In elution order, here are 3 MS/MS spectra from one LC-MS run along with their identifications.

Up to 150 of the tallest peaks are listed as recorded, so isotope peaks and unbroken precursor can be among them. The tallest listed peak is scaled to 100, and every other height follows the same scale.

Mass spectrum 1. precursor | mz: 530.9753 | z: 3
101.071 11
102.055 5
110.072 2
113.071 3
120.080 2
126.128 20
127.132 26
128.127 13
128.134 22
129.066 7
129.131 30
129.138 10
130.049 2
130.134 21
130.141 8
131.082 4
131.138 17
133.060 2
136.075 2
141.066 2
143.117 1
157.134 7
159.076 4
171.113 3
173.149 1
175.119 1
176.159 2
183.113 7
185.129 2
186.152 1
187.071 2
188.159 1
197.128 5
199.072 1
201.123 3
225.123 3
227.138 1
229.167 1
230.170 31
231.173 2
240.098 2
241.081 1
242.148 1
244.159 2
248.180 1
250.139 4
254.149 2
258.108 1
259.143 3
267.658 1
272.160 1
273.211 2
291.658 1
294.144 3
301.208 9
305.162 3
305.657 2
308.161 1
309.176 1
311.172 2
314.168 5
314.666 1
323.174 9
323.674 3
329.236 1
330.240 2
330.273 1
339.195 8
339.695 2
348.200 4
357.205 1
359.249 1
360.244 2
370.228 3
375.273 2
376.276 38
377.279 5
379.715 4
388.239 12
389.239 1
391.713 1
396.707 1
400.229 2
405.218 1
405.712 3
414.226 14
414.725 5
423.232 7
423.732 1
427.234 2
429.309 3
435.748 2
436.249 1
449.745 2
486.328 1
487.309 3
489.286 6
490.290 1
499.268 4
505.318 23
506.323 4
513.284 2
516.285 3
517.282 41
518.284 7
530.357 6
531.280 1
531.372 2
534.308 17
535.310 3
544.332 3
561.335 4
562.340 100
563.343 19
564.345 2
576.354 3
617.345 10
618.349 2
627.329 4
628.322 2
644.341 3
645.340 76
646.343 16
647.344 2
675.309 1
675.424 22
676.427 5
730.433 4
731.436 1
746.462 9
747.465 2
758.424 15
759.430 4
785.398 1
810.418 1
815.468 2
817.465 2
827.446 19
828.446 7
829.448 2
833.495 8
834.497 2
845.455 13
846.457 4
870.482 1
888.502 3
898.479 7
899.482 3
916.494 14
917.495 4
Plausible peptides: {"[TMT6plex]-ASEQLSALGEK[TMT6plex]": 0.99}
Theoretical neutral mass: 1589.9030 Da
Error: +0.7 ppm
Share of listed intensity explained: 80%
Stretches of unproven order: none
Interpreted peaks: 101.071 -> Imm-Q | 102.055 -> Imm-E | 126.128 -> reporter | 127.132 -> reporter | 128.127 -> reporter | 128.134 -> reporter | 129.131 -> reporter | 129.138 -> reporter | 130.134 -> reporter | 130.141 -> reporter | 131.082 -> internal-SA-CO | 131.138 -> reporter | 141.066 -> internal-SA-H2O | 143.117 -> internal-LG-CO | 157.134 -> internal-AL-CO | 159.076 -> internal-SA | 171.113 -> internal-LG | 183.113 -> internal-LS-H2O | 185.129 -> internal-AL | 187.071 -> internal-GE | 201.123 -> internal-LS | 230.170 -> tag ion | 231.173 -> tag ion M+1 | 240.098 -> internal-EQ-H2O | 242.148 -> internal-QL | 244.159 -> y2-H2O++ | 254.149 -> internal-LSA-H2O | 258.108 -> internal-EQ | 272.160 -> internal-LSA | 273.211 -> a1+ | 301.208 -> b1+ | 359.249 -> y1-NH3+ | 360.244 -> a2+ | 370.228 -> b2-H2O+ | 376.276 -> y1+ | 377.279 -> y1+ M+1 | 388.239 -> b2+ | 389.239 -> b2+ M+1 | 487.309 -> y2-H2O+ | 489.286 -> a3+ | 490.290 -> a3+ M+1 | 499.268 -> b3-H2O+ | 505.318 -> y2+ | 506.323 -> y2+ M+1 | 517.282 -> b3+ | 518.284 -> b3+ M+1 | 544.332 -> y3-H2O+ | 562.340 -> y3+ | 563.343 -> y3+ M+1 | 564.345 -> y3+ M+2 | 617.345 -> a4+ | 618.349 -> a4+ M+1 | 627.329 -> b4-H2O+ | 645.340 -> b4+ | 646.343 -> b4+ M+1 | 647.344 -> b4+ M+2 | 675.424 -> y4+ | 676.427 -> y4+ M+1 | 730.433 -> a5+ | 731.436 -> a5+ M+1 | 746.462 -> y5+ | 747.465 -> y5+ M+1 | 758.424 -> b5+ | 759.430 -> b5+ M+1 | 817.465 -> a6+ | 827.446 -> b6-H2O+ | 828.446 -> b6-H2O+ M+1 | 829.448 -> b6-H2O+ M+2 | 833.495 -> y6+ | 834.497 -> y6+ M+1 | 845.455 -> b6+ | 846.457 -> b6+ M+1 | 888.502 -> a7+ | 898.479 -> b7-H2O+ | 899.482 -> b7-H2O+ M+1 | 916.494 -> b7+ | 917.495 -> b7+ M+1

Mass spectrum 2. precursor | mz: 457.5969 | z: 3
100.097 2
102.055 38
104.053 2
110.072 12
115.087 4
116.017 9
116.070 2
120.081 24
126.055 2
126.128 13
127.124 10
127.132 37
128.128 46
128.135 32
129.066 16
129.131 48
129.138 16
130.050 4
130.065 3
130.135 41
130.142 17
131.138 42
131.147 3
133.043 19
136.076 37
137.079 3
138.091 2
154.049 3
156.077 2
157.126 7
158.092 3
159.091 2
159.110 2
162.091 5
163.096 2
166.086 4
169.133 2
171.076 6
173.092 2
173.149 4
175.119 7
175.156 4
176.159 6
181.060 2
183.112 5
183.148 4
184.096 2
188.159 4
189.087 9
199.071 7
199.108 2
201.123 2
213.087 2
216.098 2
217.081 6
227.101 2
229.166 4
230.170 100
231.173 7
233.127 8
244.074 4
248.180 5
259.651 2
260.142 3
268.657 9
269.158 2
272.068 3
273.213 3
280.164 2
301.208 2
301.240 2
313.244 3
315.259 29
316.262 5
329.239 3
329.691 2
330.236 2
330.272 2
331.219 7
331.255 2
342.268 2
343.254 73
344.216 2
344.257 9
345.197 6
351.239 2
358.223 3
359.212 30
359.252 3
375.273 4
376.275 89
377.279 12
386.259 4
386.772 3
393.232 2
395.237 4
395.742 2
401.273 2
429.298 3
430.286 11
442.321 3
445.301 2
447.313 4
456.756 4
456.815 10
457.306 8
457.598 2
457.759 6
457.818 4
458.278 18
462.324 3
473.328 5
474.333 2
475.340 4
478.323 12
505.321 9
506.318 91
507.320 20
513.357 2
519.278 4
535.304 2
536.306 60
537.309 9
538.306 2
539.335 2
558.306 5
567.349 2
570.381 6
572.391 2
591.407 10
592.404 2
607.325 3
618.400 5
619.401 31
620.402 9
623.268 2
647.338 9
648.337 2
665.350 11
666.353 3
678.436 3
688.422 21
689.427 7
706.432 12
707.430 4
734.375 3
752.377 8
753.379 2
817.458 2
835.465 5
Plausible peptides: {"[TMT6plex]-IYLSEC[Carbamidomethyl]K[TMT6plex]": 0.99}
Theoretical neutral mass: 1369.7681 Da
Error: +0.5 ppm
Share of listed intensity explained: 72%
Stretches of unproven order: none
Interpreted peaks: 102.055 -> Imm-E | 126.128 -> reporter | 127.124 -> reporter | 127.132 -> reporter | 128.128 -> reporter | 128.135 -> reporter | 129.131 -> reporter | 129.138 -> reporter | 130.135 -> reporter | 130.142 -> reporter | 131.138 -> reporter | 131.147 -> reporter | 133.043 -> Imm-C(cam) | 136.076 -> Imm-Y | 137.079 -> Imm-Y M+1 | 183.112 -> internal-LS-H2O | 189.087 -> internal-SE-CO | 199.071 -> internal-SE-H2O | 201.123 -> internal-LS | 217.081 -> internal-SE | 230.170 -> tag ion | 231.173 -> tag ion M+1 | 260.142 -> y2-NH3++ | 268.657 -> y2++ | 269.158 -> y2++ M+1 | 315.259 -> a1+ | 316.262 -> a1+ M+1 | 343.254 -> b1+ | 344.257 -> b1+ M+1 | 359.252 -> y1-NH3+ | 376.275 -> y1+ | 377.279 -> y1+ M+1 | 457.598 -> precursor+++ | 478.323 -> a2+ | 506.318 -> b2+ | 507.320 -> b2+ M+1 | 519.278 -> y2-NH3+ | 536.306 -> y2+ | 537.309 -> y2+ M+1 | 591.407 -> a3+ | 619.401 -> b3+ | 620.402 -> b3+ M+1 | 647.338 -> y3-H2O+ | 648.337 -> y3-H2O+ M+1 | 665.350 -> y3+ | 666.353 -> y3+ M+1 | 678.436 -> a4+ | 688.422 -> b4-H2O+ | 689.427 -> b4-H2O+ M+1 | 706.432 -> b4+ | 707.430 -> b4+ M+1 | 734.375 -> y4-H2O+ | 752.377 -> y4+ | 753.379 -> y4+ M+1 | 817.458 -> b5-H2O+

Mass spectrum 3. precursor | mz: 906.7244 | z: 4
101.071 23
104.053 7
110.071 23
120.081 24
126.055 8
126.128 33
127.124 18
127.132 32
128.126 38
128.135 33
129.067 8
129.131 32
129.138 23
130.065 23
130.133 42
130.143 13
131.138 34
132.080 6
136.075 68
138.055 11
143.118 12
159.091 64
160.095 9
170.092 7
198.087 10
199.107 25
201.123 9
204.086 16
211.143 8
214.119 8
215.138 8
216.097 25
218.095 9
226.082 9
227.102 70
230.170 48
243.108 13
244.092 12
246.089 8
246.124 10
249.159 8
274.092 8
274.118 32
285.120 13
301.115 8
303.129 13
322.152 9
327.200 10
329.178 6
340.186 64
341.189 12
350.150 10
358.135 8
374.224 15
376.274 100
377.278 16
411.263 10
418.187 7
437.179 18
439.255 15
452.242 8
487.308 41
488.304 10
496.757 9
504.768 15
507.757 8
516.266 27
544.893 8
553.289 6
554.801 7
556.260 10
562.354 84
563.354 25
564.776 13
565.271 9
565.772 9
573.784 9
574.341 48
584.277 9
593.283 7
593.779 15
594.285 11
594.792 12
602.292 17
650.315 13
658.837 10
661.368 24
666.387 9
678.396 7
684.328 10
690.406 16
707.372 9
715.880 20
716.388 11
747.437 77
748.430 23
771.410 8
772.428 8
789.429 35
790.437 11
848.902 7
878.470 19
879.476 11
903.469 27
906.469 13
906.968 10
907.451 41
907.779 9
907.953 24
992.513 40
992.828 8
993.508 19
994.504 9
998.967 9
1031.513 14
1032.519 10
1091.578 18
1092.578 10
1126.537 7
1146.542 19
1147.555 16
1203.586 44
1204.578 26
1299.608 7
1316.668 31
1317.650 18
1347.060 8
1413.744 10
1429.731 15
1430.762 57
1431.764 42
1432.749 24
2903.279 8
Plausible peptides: {"[TMT6plex]-GSLSSQNQDGILSQSWYIPELVNMGQWK[TMT6plex]": 0.90}
Theoretical neutral mass: 3622.8496 Da
Error: +5.2 ppm
Share of listed intensity explained: 74%
Stretches of unproven order: G1-S2, S13-Y17, P19-L21
Interpreted peaks: 101.071 -> Imm-Q | 104.053 -> Imm-M | 126.128 -> reporter | 127.124 -> reporter | 127.132 -> reporter | 128.126 -> reporter | 128.135 -> reporter | 129.131 -> reporter | 129.138 -> reporter | 130.133 -> reporter | 130.143 -> reporter | 131.138 -> reporter | 136.075 -> Imm-Y | 159.091 -> Imm-W | 160.095 -> Imm-W M+1 | 198.087 -> internal-SQ-H2O | 199.107 -> internal-PE-CO | 201.123 -> internal-SL | 211.143 -> internal-IP | 214.119 -> internal-VN | 216.097 -> internal-SQ | 218.095 -> internal-NM-CO | 227.102 -> internal-PE | 230.170 -> tag ion | 243.108 -> internal-QN | 244.092 -> internal-QD | 246.089 -> internal-NM | 246.124 -> internal-SW-CO | 274.118 -> internal-SW | 285.120 -> internal-SSQ-H2O | 301.115 -> internal-QDG | 303.129 -> internal-SSQ | 322.152 -> internal-WY-CO | 327.200 -> internal-LVN | 329.178 -> internal-LSQ | 340.186 -> internal-IPE | 341.189 -> internal-IPE M+1 | 350.150 -> internal-WY | 358.135 -> internal-NQD | 374.224 -> b2+ | 376.274 -> y1+ | 377.278 -> y1+ M+1 | 437.179 -> internal-SWY | 439.255 -> internal-PELV | 487.308 -> b3+ | 496.757 -> y6++ | 562.354 -> y2+ | 563.354 -> y2+ M+1 | 574.341 -> b4+ | 658.837 -> y9-NH3++ | 661.368 -> b5+ | 690.406 -> y3+ | 707.372 -> y10-NH3++ | 715.880 -> y10++ | 716.388 -> y10++ M+1 | 747.437 -> y4+ | 771.410 -> b6-H2O+ | 772.428 -> y11++ | 789.429 -> b6+ | 790.437 -> b6+ M+1 | 878.470 -> y5+ | 879.476 -> y5+ M+1 | 903.469 -> b7+ | 992.513 -> y6+ | 993.508 -> y6+ M+1 | 994.504 -> y6+ M+2 | 1031.513 -> b8+ | 1032.519 -> b8+ M+1 | 1091.578 -> y7+ | 1092.578 -> y7+ M+1 | 1146.542 -> b9+ | 1147.555 -> b9+ M+1 | 1203.586 -> b10+ | 1299.608 -> b11-NH3+ | 1316.668 -> b11+ | 1413.744 -> y10-NH3+ | 1429.731 -> b12+ | 1430.762 -> y10+ | 1431.764 -> y10+ M+1

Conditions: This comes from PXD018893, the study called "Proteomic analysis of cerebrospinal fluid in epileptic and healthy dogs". The material is from Canis lupus familiaris. The sample: material: cerebrospinal fluid. Protease used: trypsin. Recorded on Q Exactive Plus.